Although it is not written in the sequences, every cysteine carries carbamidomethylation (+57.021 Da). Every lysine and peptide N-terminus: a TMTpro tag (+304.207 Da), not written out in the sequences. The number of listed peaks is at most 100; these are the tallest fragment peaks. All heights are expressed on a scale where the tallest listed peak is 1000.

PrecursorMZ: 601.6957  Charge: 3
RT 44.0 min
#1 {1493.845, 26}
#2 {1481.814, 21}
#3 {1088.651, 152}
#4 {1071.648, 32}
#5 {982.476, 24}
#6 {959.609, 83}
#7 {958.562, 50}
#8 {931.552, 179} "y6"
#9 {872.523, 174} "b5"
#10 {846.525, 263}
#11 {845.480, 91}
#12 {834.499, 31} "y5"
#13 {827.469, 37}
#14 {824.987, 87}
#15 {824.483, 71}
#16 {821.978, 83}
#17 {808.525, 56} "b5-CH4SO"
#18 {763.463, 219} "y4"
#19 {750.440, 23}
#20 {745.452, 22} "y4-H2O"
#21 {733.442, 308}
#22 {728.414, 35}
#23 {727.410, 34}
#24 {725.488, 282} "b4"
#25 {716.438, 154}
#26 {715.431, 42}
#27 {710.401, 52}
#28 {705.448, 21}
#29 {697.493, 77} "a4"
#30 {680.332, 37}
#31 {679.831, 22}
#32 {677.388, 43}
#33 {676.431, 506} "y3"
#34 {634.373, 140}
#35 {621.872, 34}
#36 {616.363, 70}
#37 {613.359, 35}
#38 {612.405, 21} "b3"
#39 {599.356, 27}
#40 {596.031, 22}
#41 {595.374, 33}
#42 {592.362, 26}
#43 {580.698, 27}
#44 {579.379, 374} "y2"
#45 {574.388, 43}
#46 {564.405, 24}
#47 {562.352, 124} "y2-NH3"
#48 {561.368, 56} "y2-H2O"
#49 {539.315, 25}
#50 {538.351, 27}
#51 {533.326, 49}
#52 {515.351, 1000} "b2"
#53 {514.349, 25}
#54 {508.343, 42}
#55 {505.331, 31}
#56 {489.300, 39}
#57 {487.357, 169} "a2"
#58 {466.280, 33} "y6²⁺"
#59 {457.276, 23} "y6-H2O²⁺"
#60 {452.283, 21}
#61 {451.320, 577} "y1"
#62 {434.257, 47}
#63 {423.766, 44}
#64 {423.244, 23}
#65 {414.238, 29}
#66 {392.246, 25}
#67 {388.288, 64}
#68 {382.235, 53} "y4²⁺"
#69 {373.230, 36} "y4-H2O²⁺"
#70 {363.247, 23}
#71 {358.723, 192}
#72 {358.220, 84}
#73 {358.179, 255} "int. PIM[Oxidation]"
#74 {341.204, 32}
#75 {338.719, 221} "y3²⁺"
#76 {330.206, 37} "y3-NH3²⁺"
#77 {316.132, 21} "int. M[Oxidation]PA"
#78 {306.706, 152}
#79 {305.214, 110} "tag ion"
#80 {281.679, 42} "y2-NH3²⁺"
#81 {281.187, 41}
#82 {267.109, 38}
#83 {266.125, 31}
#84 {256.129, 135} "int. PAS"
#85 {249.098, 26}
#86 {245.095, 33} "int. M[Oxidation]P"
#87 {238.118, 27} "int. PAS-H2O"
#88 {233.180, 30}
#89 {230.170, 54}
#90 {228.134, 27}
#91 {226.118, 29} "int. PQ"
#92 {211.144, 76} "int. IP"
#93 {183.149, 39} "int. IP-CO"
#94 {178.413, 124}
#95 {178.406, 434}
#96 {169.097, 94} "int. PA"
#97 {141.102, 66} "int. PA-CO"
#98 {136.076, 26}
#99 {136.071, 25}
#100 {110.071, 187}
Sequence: PIPIM[Oxidation]PASPQK
Estimated probability: 99%
Lower-ranked matches: n/a
PTMs: oxidation on M5 | Chemical formula: C70[13C]14H141N15[15N]4O21S | Calculated monoisotopic mass: 1802.0621 Da | Bond coverage: 9 of 10 | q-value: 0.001 | Protein match: Dynamin-1-like protein (DNM1L, O00429) | Protein's organism: Homo sapiens | Measured neutral mass: 1802.065 Da

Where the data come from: Sample organism: Homo sapiens. Experimental condition: strain: HCT116; material: cell lysate; extract: soluble fraction after 48-58 °C heat gradient; multiplexed treatments: water control, O-acetyl-ADP-ribose, ADP-ribose, nicotinamide, NAD, AMP (1 mM each). Cleaved with trypsin. The spectra come from Orbitrap Fusion Lumos, and fragmentation was by HCD.